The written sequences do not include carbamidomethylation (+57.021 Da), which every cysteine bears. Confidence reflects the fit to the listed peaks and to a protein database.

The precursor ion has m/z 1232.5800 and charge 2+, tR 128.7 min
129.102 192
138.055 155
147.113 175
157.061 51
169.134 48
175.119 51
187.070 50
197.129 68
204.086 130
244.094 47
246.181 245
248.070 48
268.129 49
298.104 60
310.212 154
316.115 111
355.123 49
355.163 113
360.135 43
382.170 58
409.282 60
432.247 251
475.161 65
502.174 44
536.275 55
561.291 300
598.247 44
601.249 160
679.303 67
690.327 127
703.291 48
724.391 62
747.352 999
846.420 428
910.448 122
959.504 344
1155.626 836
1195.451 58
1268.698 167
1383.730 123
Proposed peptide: VGSSSSESCAQDLPVLVGEEGEVK as its M+1 isotope [90%]
Theoretical neutral mass: 2462.1483 Da | Intensity explained: 81% | Cleavages seen: 11 of 23 | From protein: Protein SCAF11 (SCAF11, Q99590) | Taxon: Homo sapiens | Stretches of unproven order: V1-Q11, P14-V15, G21-E22
Identified fragments: a2 at 129.102, y1 at 147.113, internal PV-CO at 169.134, internal GE at 187.070, internal PV at 197.129, internal QD at 244.094, y2 at 246.181, internal SC at 248.070, internal GEE-H2O at 298.104, internal LPV at 310.212, internal GEE at 316.115, internal CAQ at 360.135, internal PVLV at 409.282, y4 at 432.247, internal CAQD at 475.161, y5 at 561.291, y6 at 690.327, b8-H2O at 703.291, y7 at 747.352, y8 at 846.420, y9 at 959.504, y11 at 1155.626, b12 at 1195.451, y12 at 1268.698, y13 at 1383.730

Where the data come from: Organism(s): Homo sapiens. The sample: strain: HUVEC (primary human umbilical vein endothelial cells); material: endothelial cells; treatment: interleukin 1-beta; extract: nuclear protein fraction; method: label-free DDA, Q Exactive. Peptides were generated by digestion with trypsin. MS2 fragmentation method: HCD.